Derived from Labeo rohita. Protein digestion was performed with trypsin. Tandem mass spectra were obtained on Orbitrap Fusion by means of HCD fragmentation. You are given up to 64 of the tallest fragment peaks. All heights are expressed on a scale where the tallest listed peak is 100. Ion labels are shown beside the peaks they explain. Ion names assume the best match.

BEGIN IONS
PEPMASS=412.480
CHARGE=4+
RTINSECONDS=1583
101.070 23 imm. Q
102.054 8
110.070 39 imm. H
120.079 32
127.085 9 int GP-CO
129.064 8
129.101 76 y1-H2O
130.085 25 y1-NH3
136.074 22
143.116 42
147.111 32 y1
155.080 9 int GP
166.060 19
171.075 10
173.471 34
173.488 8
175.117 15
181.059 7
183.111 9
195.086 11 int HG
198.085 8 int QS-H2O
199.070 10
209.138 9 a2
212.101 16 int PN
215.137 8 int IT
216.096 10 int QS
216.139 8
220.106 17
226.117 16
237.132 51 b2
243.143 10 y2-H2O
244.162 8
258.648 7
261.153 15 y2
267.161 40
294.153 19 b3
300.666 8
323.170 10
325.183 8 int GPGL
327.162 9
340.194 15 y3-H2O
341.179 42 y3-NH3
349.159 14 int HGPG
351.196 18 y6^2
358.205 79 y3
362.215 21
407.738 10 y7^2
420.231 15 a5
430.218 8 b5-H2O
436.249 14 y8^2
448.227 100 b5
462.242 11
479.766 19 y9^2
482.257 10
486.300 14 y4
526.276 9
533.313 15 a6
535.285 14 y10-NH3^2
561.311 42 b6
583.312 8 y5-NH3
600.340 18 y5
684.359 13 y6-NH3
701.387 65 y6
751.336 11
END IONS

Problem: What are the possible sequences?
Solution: VHGPGLQSGITNKPNK
Probability: 99%

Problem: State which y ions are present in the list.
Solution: y1, y2, y3, y4, y5, y6, y7, y8 and y9.

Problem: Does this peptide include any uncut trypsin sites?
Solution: No missed sites.